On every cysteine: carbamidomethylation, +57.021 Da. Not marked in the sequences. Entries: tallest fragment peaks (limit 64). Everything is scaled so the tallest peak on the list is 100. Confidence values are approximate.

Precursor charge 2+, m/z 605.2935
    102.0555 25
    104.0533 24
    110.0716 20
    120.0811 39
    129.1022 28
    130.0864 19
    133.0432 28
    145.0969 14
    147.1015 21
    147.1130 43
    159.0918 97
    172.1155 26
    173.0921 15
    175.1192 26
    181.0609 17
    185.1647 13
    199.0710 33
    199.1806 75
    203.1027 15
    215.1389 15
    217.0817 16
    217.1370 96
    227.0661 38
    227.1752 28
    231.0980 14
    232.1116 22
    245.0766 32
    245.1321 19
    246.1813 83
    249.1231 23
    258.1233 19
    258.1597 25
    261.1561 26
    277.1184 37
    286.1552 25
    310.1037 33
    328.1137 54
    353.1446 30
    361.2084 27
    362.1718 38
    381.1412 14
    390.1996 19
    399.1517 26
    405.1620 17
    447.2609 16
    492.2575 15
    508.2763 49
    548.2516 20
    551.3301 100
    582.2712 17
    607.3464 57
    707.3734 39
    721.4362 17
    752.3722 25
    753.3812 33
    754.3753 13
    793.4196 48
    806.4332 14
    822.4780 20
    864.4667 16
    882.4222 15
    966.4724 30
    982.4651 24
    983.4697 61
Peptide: EDTAWVFDVK
How sure: 99%
Runners-up: none
Modified residues: none; Mass error: +0.9 ppm; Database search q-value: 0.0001; Observed mass: 1208.572 Da; Residues whose order the peaks leave open: E1-D2
Peak labels: a1 = 102.06, F immonium = 120.08, y1-18 = 129.10, y1-17 = 130.09, y1 = 147.11, W immonium = 159.09, a2 = 217.08, b2-18 = 227.07, b2 = 245.08, y2 = 246.18, b3-18 = 328.11, y3 = 361.21, internal-VFD = 362.17, b4-18 = 399.15, y4 = 508.28, internal-WVFD = 548.25, y5 = 607.35, y6 = 793.42, y7 = 864.47

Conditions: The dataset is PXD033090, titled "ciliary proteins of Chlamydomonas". The sample was prepared from Chlamydomonas reinhardtii. Sample details: strain: 21gr (CC-1690, mt+); genotype: wild type; material: cilia. The peptides result from digestion with trypsin. Fragment spectra were generated by HCD and measured on Q Exactive HF.